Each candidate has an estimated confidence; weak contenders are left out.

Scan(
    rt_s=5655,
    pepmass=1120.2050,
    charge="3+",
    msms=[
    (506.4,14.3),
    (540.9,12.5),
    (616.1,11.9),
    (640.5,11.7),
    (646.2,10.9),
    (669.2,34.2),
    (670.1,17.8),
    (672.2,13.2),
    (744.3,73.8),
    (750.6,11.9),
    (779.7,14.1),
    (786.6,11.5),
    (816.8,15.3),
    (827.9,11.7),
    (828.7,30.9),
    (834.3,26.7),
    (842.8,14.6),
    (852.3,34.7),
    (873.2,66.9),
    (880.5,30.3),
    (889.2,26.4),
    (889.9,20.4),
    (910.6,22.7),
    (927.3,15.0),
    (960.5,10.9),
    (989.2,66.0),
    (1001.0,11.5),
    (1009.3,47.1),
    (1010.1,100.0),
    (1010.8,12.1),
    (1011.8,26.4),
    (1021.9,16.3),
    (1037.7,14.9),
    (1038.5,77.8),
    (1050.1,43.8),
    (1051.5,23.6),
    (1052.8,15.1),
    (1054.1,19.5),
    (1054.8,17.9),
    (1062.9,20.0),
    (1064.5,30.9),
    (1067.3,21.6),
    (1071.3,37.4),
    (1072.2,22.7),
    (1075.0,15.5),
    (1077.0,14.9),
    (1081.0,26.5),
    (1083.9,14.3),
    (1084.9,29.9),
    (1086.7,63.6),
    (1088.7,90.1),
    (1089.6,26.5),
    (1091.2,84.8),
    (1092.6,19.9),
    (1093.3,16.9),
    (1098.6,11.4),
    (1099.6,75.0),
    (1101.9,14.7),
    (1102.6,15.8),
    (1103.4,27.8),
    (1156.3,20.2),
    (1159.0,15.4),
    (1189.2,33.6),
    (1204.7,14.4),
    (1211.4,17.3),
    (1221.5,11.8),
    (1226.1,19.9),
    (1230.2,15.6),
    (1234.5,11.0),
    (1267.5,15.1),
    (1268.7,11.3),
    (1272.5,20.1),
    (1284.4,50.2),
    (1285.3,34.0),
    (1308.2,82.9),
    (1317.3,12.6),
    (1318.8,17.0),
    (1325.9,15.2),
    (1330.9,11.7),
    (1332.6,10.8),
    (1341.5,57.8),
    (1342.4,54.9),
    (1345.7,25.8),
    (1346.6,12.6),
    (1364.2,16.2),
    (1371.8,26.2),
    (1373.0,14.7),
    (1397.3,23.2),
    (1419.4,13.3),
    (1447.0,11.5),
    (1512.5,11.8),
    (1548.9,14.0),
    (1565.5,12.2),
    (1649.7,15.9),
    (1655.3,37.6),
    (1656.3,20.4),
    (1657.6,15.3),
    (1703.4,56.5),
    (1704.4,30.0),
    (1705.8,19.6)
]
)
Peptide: (+229.16)-GEAEQPGGSGGQGPPPAPQLTETLGFYESDR, probability 0.99
Modified residues: a TMT 6/10/11-plex tag on the N-terminus
Chemical formula: C142[13C]4H221N38[15N]O52
Calculated mass: 3357.5952 Da
Precursor mass error: -0.6 ppm
Bonds covered: 11 of 30
Protein: Transmembrane anterior posterior transformation protein 1 homolog (TAPT1, Q6NXT6)
Position in protein: 27-57
Fragment ions:
669.2 y5
873.2 y7
1317.3 y11
1655.3 y14
1009.3 y18^2
1101.9 y20^2
1159.0 y22^2
1308.2 y26^2
616.1 b4
744.3 b5
1156.3 b11
1284.4 b12
1341.5 b13
816.8 b16^2
852.3 b17^2
1345.7 b26^2
1267.5 b12-NH3
670.1 y5 isotope
1285.3 b12 isotope
1342.4 b13 isotope
1656.3 y14 isotope

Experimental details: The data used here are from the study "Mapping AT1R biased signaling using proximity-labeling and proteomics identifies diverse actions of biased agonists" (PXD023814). Sample species: Homo sapiens. The sample: material: cells (streptavidin-enriched proximity-labeled proteins); genotype: doxycycline-inducible AT1R-APEX overexpression; extract: biotin-streptavidin enrichment; method: TMT multiplexed labeling, Orbitrap. The sample was digested using trypsin. Fragmented using CID. Fragment tolerance: 0.5 m/z.